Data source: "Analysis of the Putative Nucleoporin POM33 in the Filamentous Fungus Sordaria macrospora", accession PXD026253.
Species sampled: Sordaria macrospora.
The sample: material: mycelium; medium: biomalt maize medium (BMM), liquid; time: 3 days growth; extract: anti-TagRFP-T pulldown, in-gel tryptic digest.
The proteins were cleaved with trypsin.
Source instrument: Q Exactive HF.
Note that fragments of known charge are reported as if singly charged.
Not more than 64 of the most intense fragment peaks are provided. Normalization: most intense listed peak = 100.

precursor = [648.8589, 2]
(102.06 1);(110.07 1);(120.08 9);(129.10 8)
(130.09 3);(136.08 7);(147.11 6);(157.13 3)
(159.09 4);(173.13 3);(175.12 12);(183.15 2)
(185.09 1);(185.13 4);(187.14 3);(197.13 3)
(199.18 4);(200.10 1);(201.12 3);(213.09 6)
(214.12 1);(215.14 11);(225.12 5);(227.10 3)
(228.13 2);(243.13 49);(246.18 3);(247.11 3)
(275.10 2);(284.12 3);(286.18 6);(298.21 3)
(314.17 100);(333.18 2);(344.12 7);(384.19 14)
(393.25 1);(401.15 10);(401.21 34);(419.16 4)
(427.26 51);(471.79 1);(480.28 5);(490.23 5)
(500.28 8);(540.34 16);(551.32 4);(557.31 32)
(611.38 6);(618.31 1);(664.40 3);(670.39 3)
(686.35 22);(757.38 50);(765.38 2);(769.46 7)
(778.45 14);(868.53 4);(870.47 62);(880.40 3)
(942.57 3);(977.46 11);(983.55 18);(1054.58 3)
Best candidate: [+27.9949]-TIAIIAEGVPER (confidence 90%)
Chemical formula: C57H97N15O19
Monoisotopic mass: 1295.7085 Da
Precursor error: -4.1 ppm
Matched intensity: 76%
Bond coverage: 9 of 11
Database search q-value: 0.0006
Order not shown by the fragments: T1-I2, P10-E11
Peak annotations:
(102.06 1) (a1);(110.07 1) (n/a);(120.08 9) (n/a);(129.10 8) (n/a)
(130.09 3) (n/a);(136.08 7) (n/a);(147.11 6) (n/a);(157.13 3) (IA-CO internal)
(159.09 4) (n/a);(173.13 3) (n/a);(175.12 12) (y1);(183.15 2) (n/a)
(185.09 1) (n/a);(185.13 4) (IA internal);(187.14 3) (n/a);(197.13 3) (VP internal)
(199.18 4) (n/a);(200.10 1) (n/a);(201.12 3) (n/a);(213.09 6) (n/a)
(214.12 1) (n/a);(215.14 11) (a2);(225.12 5) (b2-H2O);(227.10 3) (PE internal)
(228.13 2) (n/a);(243.13 49) (b2);(246.18 3) (n/a);(247.11 3) (n/a)
(275.10 2) (n/a);(284.12 3) (n/a);(286.18 6) (a3);(298.21 3) (IAI internal)
(314.17 100) (b3);(333.18 2) (n/a);(344.12 7) (n/a);(384.19 14) (y3-NH3)
(393.25 1) (n/a);(401.15 10) (n/a);(401.21 34) (y3);(419.16 4) (n/a)
(427.26 51) (b4);(471.79 1) (n/a);(480.28 5) (n/a);(490.23 5) (n/a)
(500.28 8) (y4);(540.34 16) (b5);(551.32 4) (n/a);(557.31 32) (y5)
(611.38 6) (b6);(618.31 1) (n/a);(664.40 3) (n/a);(670.39 3) (n/a)
(686.35 22) (y6);(757.38 50) (y7);(765.38 2) (n/a);(769.46 7) (n/a)
(778.45 14) (n/a);(868.53 4) (n/a);(870.47 62) (y8);(880.40 3) (n/a)
(942.57 3) (n/a);(977.46 11) (n/a);(983.55 18) (y9);(1054.58 3) (y10)